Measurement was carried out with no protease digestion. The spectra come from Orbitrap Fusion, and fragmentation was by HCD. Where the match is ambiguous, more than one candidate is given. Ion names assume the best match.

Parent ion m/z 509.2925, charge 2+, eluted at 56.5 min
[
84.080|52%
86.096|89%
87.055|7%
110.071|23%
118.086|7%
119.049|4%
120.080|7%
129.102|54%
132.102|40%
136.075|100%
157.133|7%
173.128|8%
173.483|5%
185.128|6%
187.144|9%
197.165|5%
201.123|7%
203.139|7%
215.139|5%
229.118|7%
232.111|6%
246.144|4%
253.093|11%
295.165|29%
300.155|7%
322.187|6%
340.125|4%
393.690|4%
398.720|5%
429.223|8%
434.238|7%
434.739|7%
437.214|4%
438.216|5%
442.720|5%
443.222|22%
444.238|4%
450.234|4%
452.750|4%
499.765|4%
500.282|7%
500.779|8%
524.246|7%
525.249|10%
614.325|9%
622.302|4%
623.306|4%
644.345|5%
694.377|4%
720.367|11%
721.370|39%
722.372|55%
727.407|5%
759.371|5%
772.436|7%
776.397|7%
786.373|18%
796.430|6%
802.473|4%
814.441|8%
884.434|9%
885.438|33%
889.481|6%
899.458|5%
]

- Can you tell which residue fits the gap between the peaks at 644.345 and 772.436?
  gap=128.091; residue=lysine (K); residue mass=128.095

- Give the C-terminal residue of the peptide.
  Leucine or isoleucine (L/I)

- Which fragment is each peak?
  132.10  y1
246.14  y2
776.40  y7
889.48  y8
644.35  b6
772.44  b7
229.12  y2-NH3
759.37  y7-NH3
434.74  b8-H2O(2+)
500.28  precursor-H2O(2+)
500.78  precursor-NH3(2+)
300.16  int LAD
84.08  imm K-NH3
86.10  imm L/I
87.06  imm N

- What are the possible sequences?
  KLADICKNL, probability 0.99

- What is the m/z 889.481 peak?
  That peak, m/z 889.481, is y8: the last 8 residues (LADICKNL), charge 1+.